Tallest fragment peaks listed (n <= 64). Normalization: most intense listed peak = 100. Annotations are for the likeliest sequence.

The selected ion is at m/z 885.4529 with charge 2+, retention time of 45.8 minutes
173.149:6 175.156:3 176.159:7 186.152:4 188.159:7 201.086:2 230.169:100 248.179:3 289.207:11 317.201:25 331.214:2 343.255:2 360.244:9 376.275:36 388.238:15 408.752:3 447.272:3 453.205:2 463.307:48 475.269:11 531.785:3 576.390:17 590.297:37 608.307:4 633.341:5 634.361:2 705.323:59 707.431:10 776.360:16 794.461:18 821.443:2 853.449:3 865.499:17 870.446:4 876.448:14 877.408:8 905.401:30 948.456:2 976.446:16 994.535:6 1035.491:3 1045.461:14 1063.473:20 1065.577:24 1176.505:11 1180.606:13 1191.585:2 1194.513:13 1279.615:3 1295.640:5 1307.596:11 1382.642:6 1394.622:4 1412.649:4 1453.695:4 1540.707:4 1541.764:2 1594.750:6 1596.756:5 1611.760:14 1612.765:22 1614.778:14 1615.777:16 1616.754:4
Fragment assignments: 376.28: y1 +K(+229.16), 463.31: y2 +S, 576.39: y3 +I, 707.43: y4 +M, 794.46: y5 +S, 865.50: y6 +A, 994.54: y7 +E, 1065.58: y8 +A, 1180.61: y9 +D, 1295.64: y10 +D, 1453.70: y12 +AS, 317.20: b1 +(+229.16)-S, 388.24: b2 +A, 475.27: b3 +S, 590.30: b4 +D, 705.32: b5 +D, 776.36: b6 +A, 905.40: b7 +E, 976.45: b8 +A, 1063.47: b9 +S, 1194.51: b10 +M, 1307.60: b11 +I, 1394.62: b12 +S, 1045.46: b9-18, 1176.51: b10-18, 289.21: a1, 360.24: a2, 447.27: a3, 877.41: a7, 876.45: parent-18(2+), 201.09: int. AE, 230.17: whole tag
Potential peptides:
- (+229.16)-SASDDAEASMISK(+229.16) (prob. 99%)
Formula: C67[13C]8H126N16[15N]2O28S; Calculated monoisotopic mass: 1768.8919 Da; Precursor mass error: -0.4 ppm; Intensity explained: 78%; Cleavages seen: 12 of 12; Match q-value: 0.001; Neutral mass: 1768.891 Da; Cleavage: one end was not made by the enzyme

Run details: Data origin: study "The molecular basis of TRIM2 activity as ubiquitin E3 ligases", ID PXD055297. The study's record names Homo sapiens and Mus musculus. Sample conditions: method: TMT isobaric labelling, high pH reversed-phase fractionation, nanoLC-MS/MS DDA; fraction: fraction 7. Protease for the digest: trypsin. Acquired with HCD fragmentation.